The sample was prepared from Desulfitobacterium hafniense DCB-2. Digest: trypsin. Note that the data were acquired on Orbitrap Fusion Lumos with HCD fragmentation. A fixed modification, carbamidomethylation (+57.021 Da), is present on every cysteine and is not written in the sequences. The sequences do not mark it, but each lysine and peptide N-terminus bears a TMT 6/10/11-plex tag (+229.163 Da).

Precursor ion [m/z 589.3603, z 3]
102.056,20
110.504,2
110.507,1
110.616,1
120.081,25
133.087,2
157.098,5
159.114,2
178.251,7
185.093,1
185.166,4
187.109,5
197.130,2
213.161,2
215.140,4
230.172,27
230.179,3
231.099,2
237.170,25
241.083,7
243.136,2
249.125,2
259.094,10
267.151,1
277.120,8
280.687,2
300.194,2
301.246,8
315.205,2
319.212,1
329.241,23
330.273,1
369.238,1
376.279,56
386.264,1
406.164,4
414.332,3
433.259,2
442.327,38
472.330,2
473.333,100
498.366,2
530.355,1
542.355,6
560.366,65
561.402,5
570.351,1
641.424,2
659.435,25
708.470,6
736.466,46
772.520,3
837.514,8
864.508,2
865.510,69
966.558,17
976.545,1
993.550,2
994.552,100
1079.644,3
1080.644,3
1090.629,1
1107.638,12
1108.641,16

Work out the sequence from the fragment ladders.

Since the precursor at m/z 589.3603 has charge 3+, its neutral mass is 1765.059 Da.

y-ion ladder, read starting at the C-terminus, from H2O plus a proton (19.018):
y1 376.279: +357.261 = K(+229.16)
y2 473.333: +97.054 = P
y3 560.366: +87.033 = S
y4 659.435: +99.069 = V
y5 772.520: +113.085 = L/I
What remains between the final y ion and the whole peptide (MH+)? 993.55 = residues left unassigned

b series (read from the N-terminus; start 1.007, a proton):
b1 329.241: +328.234 = V with the terminal +229.16
b2 442.327: +113.086 = L/I
b4 736.466: +294.139 = a gap consistent with F + F
b5 865.510: +129.044 = E
b6 994.552: +129.042 = E
b7 1107.638: +113.086 = L/I

What the steps support is VL<294.139>EELVSPK; they leave the rest open. Leu and Ile weigh the same, so both are written L.

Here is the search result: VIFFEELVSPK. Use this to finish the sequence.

Gap 294.139 -> FF (294.137)
The peptide's calculated mass is 1765.043 Da.

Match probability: 0.99
Interpreted peaks: 376.28 -> y1; 473.33 -> y2; 237.17 -> y2++; 560.37 -> y3; 280.69 -> y3++; 659.44 -> y4; 772.52 -> y5; 329.24 -> b1; 442.33 -> b2; 736.47 -> b4; 865.51 -> b5; 994.55 -> b6; 1107.64 -> b7; 542.36 -> y3-H2O; 641.42 -> y4-H2O; 976.55 -> b6-H2O; 301.25 -> a1; 414.33 -> a2; 561.40 -> a3; 708.47 -> a4; 837.51 -> a5; 966.56 -> a6; 1079.64 -> a7; 157.10 -> int SP-CO; 159.11 -> int VS-CO; 185.09 -> int SP; 185.17 -> int LV-CO; 187.11 -> int VS; 213.16 -> int LV; 215.14 -> int EL-CO; 231.10 -> int EE-CO; 241.08 -> int EE-H2O; 243.14 -> int EL; 249.13 -> int FE-CO; 259.09 -> int EE; 277.12 -> int FE; 300.19 -> int LVS; 406.16 -> int FEE; 102.06 -> immonium E; 120.08 -> immonium F; 230.17 -> cleaved tag; 1080.64 -> a7 isotope; 1108.64 -> b7 isotope